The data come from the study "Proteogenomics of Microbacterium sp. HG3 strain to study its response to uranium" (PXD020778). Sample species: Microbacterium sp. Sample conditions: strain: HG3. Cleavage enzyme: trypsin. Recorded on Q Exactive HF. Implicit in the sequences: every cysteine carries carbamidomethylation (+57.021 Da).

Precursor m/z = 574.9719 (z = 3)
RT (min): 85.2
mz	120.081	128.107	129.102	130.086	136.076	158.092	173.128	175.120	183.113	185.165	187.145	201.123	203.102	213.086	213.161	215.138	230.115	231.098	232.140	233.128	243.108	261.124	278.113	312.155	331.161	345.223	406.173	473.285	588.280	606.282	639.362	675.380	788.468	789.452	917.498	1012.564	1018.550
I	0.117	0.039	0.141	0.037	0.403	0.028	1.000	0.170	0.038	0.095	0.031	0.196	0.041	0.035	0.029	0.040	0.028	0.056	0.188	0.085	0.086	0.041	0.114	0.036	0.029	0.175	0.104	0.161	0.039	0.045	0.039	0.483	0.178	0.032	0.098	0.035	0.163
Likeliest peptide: SIYNQVTEITTQLGR (near certain)
Modifications: none
Molecular formula: C74H123N21O26
Precursor error: -0.5 ppm
Intensity explained: 84%
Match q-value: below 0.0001
What each peak is:
m/z 136.076: immonium Y
m/z 158.092: y(1)-NH3+
m/z 173.128: a(2)+
m/z 175.120: y(1)+
m/z 183.113: b(2)-H2O+
m/z 187.145: int IT-CO
m/z 201.123: b(2)+
m/z 203.102: int TT
m/z 213.086: int TE-H2O
m/z 215.138: int IT
m/z 230.115: int TQ
m/z 231.098: int TE
m/z 232.140: y(2)+
m/z 243.108: int NQ
m/z 278.113: int YN
m/z 331.161: int TTQ
m/z 345.223: y(3)+
m/z 406.173: int YNQ
m/z 473.285: y(4)+
m/z 588.280: b(5)-H2O+
m/z 606.282: b(5)+
m/z 675.380: y(6)+
m/z 788.468: y(7)+
m/z 917.498: y(8)+
m/z 1018.550: y(9)+